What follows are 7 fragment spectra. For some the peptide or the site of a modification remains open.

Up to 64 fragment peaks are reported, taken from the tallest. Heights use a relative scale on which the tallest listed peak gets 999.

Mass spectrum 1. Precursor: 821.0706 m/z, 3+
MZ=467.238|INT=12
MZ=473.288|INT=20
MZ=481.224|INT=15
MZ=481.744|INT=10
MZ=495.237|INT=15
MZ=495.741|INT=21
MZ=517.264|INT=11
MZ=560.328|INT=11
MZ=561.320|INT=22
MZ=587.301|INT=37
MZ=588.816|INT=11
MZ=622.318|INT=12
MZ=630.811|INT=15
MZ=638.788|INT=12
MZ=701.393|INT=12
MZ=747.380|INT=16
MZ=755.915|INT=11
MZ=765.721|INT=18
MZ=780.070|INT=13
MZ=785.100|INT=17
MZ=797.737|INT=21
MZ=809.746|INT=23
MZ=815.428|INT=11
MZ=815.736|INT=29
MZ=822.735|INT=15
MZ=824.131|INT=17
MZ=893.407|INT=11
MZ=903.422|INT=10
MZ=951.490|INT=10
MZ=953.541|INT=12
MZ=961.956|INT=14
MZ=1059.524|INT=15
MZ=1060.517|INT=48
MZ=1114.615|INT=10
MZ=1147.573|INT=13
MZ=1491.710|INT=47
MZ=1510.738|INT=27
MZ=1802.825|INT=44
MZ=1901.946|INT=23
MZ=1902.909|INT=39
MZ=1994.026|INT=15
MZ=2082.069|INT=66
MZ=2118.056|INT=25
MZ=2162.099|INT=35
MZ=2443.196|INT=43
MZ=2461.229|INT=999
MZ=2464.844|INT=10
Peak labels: 2461.229 is p, 1060.517 is b11, 1802.825 is b17, 587.301 is b12 2+, 2162.099 is y20, 1510.738 is b15, 473.288 is y4, 481.224 is b10 2+, 630.811 is b13 2+, 467.238 is y8-H2O 2+, 560.328 is y5, 951.490 is y8
Match: APMGTGTHHAVLSSYEYVSQGLR
Confidence in the match: strong, 90%
Modifications: none
Precursor error: +1.8 ppm
Share of listed intensity explained: 66%
Backbone bonds with an ion: 9 of 22
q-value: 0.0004

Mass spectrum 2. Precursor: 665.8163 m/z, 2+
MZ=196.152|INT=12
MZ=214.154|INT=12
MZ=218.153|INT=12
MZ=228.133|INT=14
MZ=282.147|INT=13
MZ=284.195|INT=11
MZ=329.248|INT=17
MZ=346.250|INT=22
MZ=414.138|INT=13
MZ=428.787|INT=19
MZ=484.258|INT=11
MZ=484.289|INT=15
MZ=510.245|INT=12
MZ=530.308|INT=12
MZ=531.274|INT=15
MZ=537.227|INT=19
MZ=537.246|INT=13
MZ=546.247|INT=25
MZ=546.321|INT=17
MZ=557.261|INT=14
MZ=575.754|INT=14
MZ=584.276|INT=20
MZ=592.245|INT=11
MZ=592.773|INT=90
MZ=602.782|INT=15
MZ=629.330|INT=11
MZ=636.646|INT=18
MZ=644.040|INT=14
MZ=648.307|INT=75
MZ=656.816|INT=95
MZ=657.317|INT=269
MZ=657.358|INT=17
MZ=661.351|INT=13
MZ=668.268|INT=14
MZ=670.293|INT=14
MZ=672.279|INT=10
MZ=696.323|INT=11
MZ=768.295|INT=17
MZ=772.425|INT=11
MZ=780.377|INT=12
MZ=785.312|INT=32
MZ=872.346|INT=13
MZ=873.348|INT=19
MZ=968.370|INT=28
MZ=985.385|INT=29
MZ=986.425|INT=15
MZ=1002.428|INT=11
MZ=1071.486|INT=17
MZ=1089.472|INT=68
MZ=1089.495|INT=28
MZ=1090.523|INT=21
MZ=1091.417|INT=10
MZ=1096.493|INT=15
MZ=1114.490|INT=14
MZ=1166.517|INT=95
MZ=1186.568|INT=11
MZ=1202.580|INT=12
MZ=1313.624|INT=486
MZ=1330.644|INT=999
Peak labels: 1330.644 is p, 657.317 is p-NH3 2+, 1166.517 is b11-H2O, 656.816 is p-H2O 2+, 592.773 is b11 2+, 1089.472 is y10, 785.312 is b7, 985.385 is b9, 968.370 is b9-NH3, 346.250 is y3, 768.295 is b7-NH3, 546.321 is y5, 1071.486 is y10-H2O, 670.293 is b6, 661.351 is y6, 282.147 is b3-NH3, 214.154 is a2, 218.153 is y2, 1202.580 is y11
Match: QIGAYDDAEKAK with a sodium ion in place of a proton (+21.982 Da) (unlocalised)
Confidence in the match: strong, 90%

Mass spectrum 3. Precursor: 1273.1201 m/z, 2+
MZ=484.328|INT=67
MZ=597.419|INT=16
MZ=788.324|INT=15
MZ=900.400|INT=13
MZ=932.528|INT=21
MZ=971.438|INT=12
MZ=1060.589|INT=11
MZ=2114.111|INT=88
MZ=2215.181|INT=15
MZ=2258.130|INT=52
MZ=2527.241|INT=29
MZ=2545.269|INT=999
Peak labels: 2545.269 is p, 2114.111 is y19, 484.328 is y4, 932.528 is y8, 900.400 is b9, 971.438 is b10, 1060.589 is y9
Match: AGDSTPEELAN(deam)ATQVQGDYLPIVR
Confidence in the match: moderate, 65%
Close rivals: AGDSTPEELANATQ(deam)VQGDYLPIVR - very weak, 20%
Localization is not certain.

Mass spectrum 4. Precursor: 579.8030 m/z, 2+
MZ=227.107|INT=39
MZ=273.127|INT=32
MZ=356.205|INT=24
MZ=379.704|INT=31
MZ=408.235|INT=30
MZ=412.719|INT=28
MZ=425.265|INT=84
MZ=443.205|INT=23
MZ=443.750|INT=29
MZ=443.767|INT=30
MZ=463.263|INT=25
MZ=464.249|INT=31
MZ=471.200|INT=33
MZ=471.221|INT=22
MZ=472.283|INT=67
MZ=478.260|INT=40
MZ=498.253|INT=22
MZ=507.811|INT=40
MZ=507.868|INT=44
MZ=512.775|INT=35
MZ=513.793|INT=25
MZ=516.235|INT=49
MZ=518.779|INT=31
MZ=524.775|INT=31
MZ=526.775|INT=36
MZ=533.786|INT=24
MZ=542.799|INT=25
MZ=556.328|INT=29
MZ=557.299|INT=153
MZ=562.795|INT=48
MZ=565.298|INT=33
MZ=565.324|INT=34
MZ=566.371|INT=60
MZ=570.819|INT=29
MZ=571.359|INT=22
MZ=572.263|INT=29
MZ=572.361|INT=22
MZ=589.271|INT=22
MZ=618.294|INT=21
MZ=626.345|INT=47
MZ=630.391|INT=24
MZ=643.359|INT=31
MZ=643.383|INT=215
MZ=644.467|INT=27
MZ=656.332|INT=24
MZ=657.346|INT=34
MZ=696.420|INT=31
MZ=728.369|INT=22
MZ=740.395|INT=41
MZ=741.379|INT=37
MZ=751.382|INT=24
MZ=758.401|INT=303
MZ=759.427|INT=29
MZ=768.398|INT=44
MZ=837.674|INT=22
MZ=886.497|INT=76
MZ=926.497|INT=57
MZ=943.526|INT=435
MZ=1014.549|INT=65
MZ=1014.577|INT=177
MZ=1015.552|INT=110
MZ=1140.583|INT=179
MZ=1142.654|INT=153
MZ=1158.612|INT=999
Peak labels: no ion series assigned
Match: no confident match

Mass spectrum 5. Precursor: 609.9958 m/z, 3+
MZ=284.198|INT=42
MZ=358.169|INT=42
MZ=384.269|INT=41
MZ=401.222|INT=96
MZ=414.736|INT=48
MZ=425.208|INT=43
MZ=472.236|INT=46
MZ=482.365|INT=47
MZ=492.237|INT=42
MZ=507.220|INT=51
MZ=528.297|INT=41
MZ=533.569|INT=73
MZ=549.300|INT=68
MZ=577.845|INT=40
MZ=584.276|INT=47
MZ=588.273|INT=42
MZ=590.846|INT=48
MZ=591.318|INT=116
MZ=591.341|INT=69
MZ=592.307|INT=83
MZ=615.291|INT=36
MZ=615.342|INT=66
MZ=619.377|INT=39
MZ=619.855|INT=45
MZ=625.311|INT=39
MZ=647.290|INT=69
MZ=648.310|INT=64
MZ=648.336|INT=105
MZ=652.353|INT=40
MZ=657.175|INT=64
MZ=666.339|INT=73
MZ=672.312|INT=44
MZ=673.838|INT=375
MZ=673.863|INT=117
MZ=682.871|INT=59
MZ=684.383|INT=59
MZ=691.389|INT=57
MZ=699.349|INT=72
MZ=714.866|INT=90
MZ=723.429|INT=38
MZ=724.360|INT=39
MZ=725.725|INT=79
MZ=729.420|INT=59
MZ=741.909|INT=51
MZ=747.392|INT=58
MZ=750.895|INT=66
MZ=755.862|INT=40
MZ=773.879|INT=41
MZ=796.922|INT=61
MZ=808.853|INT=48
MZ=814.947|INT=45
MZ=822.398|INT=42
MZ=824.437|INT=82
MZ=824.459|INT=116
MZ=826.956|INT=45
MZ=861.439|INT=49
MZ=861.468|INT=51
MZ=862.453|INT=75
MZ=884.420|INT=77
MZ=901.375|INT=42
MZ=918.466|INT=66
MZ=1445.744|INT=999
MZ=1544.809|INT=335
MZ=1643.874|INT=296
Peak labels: no ion series assigned
Match: unidentified

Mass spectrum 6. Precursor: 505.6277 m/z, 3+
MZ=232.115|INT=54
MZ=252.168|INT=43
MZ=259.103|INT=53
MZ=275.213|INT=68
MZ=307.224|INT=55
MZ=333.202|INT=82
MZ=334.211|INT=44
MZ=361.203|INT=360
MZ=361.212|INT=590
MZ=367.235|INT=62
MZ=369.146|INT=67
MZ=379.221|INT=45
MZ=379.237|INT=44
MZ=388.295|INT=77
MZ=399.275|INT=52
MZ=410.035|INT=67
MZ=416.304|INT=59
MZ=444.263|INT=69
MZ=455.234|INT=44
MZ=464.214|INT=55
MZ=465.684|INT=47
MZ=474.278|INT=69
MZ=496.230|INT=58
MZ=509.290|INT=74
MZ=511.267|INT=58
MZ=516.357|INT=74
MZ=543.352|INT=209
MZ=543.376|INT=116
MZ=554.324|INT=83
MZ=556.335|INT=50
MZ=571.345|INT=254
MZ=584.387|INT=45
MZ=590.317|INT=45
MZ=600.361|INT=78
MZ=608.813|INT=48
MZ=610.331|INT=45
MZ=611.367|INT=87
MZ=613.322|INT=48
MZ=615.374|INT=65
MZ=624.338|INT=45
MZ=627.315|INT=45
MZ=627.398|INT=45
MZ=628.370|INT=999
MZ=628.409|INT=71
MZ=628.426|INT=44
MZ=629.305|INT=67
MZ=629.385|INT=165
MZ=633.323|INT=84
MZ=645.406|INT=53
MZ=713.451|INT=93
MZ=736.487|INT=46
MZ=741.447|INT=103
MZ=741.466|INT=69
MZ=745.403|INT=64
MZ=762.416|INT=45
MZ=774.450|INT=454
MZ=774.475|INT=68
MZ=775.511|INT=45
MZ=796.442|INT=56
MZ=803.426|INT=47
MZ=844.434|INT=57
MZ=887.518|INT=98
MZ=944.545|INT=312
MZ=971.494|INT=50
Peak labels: 628.370 is y5-NH3, 774.450 is y6, 361.203 is b2, 944.545 is y8, 571.345 is b4, 741.447 is b6, 887.518 is y7, 713.451 is a6, 554.324 is b4-NH3, 333.202 is a2, 388.295 is y3, 516.357 is y4, 444.263 is y7 2+, 275.213 is y2, 645.406 is y5, 627.398 is y5-H2O
Match: (cam)-RFPIGLEEQIKK
Confidence in the match: moderate, 70%

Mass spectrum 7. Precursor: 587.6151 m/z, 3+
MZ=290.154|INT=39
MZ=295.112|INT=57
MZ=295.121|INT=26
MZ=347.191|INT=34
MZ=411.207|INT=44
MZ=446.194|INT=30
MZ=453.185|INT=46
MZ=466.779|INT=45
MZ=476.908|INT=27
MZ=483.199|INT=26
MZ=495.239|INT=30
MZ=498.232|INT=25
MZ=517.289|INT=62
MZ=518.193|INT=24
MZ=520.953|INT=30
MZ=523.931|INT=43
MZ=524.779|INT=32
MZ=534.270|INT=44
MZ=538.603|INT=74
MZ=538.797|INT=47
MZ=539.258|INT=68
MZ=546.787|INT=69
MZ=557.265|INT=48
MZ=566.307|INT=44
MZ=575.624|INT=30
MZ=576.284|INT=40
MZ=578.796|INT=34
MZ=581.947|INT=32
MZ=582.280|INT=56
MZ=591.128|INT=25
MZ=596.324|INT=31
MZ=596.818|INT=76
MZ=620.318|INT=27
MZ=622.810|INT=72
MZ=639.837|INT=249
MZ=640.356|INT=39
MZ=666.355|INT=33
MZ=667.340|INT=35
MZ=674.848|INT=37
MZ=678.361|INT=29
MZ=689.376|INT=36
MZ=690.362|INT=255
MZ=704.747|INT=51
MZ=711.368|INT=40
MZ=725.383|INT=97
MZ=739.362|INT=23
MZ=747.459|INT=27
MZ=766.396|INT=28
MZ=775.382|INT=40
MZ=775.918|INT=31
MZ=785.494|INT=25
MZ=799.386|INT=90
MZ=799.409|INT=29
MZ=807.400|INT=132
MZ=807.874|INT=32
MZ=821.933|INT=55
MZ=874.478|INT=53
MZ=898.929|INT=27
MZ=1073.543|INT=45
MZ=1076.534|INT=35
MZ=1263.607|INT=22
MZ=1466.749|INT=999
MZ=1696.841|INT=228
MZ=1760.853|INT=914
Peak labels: 1466.749 is y13, 1760.853 is p, 690.362 is y12 2+, 639.837 is y11 2+, 807.400 is y14 2+, 538.603 is y14 3+, 546.787 is y9 2+, 295.112 is b2, 582.280 is p-NH3 3+ M+1, 689.376 is y6-H2O, 581.947 is p-NH3 3+, 807.874 is b14 2+, 596.324 is y10 2+, 483.199 is b4
Match: FM(ox)STSVGD(cam)RVSITC(cam)K
Confidence in the match: very weak, 35%

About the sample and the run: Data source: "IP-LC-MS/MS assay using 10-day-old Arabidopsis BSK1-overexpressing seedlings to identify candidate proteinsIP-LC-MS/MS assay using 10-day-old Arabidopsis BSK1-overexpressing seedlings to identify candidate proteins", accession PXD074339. This one is from Arabidopsis thaliana. Sample details: material: seedlings; time: 10 days; extract: anti-GFP immunoprecipitation. Digestion of the proteins employed trypsin. Fragmentation was carried out by CID, with timsTOF Pro as the instrument.